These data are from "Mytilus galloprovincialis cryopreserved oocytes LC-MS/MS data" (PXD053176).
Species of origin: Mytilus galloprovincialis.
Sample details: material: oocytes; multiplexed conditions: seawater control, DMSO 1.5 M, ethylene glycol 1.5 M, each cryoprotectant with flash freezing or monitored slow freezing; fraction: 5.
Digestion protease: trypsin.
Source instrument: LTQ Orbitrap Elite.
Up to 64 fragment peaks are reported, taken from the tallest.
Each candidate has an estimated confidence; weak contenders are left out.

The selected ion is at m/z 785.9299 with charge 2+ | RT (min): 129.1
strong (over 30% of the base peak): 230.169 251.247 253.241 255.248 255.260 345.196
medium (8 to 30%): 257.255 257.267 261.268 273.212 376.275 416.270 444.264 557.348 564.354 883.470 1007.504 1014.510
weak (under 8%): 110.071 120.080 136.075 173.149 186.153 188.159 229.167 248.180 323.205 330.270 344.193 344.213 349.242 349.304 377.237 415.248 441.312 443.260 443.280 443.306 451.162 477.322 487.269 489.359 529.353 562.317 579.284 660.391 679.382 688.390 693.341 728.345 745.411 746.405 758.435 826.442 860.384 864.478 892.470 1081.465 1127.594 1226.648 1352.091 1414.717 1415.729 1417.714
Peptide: [+229.1629]-DVIMGFDSTK[+229.1629] (confident, 99%)
Precursor error: -1.6 ppm
Matched intensity: 37%
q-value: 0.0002
Precursor neutral mass: 1569.845 Da
Order taken from the database: none
Identified fragments:
ion	m/z
y1	376.275
y2	477.322
y3	564.354
y4	679.382
y5	826.442
y6	883.470
y7	1014.510
y8	1127.594
b1	345.196
b2	444.264
b3	557.348
b4	688.390
b5	745.411
b6	892.470
b7	1007.504
a2	416.270
a3	529.353
a4	660.391
a6	864.478
internal MGFD	451.162
Imm-F	120.080
intact tag	230.169